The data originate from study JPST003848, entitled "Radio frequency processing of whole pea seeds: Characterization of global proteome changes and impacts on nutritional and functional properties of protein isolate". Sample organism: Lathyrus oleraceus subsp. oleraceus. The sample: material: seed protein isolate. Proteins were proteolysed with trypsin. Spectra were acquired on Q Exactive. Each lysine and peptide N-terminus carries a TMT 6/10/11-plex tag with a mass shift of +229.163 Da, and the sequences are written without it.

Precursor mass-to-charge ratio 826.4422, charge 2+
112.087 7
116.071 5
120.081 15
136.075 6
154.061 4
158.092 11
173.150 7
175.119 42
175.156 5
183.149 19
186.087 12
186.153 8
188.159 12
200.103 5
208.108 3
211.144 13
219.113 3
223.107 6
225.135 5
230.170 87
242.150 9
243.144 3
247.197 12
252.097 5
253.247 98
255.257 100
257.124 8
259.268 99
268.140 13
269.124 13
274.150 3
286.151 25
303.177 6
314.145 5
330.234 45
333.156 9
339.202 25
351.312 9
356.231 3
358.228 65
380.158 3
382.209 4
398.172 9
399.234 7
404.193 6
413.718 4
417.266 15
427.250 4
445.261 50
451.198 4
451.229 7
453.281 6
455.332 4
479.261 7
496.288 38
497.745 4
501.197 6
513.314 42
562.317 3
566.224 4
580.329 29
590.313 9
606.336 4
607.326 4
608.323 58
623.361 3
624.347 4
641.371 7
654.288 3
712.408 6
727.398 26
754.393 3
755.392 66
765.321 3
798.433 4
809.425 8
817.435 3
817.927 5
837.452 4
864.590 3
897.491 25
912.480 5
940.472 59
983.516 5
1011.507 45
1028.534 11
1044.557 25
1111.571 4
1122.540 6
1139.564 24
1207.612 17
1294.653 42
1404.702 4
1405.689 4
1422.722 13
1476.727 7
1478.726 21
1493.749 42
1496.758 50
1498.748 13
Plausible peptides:
  QSYFANAQPLQR - confident
Mods: only the fixed ones
Chemical formula: C71[13C]4H115N20[15N]O21
Explained intensity: 62%
Backbone bonds with an ion: 9 of 11
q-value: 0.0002
Fragment annotation: immonium R-NH3 at 112.087 | immonium F at 120.081 | immonium Y at 136.075 | y1-NH3 at 158.092 | y1 at 175.119 | int. PL-CO at 183.149 | int. AN at 186.087 | int. AQ at 200.103 | int. PL at 211.144 | int. FA at 219.113 | cleaved tag at 230.170 | int. LQ at 242.150 | int. ANA at 257.124 | y2-NH3 at 286.151 | y2 at 303.177 | int. NAQ at 314.145 | a1 at 330.234 | int. FAN at 333.156 | int. QPL at 339.202 | b1 at 358.228 | int. SYF-H2O at 380.158 | int. SYF at 398.172 | y3-NH3 at 399.234 | int. FANA at 404.193 | a2 at 417.266 | b2-H2O at 427.250 | b2 at 445.261 | y4-NH3 at 496.288 | y4 at 513.314 | a3 at 580.329 | b3-H2O at 590.313 | b3 at 608.323 | y5-NH3 at 624.347 | y5 at 641.371 | y6 at 712.408 | a4 at 727.398 | b4 at 755.392 | y7-NH3 at 809.425 | parent-H2O(2+) at 817.435 | parent-NH3(2+) at 817.927 | y8 at 897.491 | a6 at 912.480 | b6 at 940.472 | a7 at 983.516 | b7 at 1011.507 | y9 at 1044.557 | a8 at 1111.571 | b8-NH3 at 1122.540 | b8 at 1139.564 | y10 at 1207.612 | y11 at 1294.653